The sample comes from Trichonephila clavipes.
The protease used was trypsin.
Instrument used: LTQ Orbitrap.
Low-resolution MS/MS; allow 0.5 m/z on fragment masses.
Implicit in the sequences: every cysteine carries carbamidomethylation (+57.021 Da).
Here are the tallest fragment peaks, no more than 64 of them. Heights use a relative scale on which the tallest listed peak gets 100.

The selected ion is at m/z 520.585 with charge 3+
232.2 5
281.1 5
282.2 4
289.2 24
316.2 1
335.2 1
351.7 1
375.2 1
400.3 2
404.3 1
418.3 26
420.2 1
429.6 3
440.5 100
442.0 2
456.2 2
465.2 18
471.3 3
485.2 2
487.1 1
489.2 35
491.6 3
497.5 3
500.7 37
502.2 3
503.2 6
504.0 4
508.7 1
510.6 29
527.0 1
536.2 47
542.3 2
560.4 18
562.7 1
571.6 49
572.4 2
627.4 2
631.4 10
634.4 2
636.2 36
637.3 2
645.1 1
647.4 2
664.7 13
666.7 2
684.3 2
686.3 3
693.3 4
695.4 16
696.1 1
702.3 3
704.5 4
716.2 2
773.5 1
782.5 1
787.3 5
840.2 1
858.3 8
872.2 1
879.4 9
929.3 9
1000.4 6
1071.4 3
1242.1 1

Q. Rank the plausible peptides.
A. {"GLGGDSSAAAAAAAAEGGR": "confident"}

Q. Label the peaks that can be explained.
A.
y2: 232.2
y3: 289.2
y4: 418.3
b11++: 429.6
b12++: 465.2
y5-H2O: 471.3
y5: 489.2
b13++: 500.7
b14++: 536.2
y6-H2O: 542.3
y6: 560.4
b15++: 571.6
y7: 631.4
b16++: 636.2
b17++: 664.7
y17-H2O++: 686.3
b18++: 693.3
y17++: 695.4
y8: 702.3
b10: 787.3
b11: 858.3
b12: 929.3
b13: 1000.4
b14: 1071.4

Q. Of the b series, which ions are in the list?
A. b10, b11, b12, b13, b14, b15, b16, b17 and b18.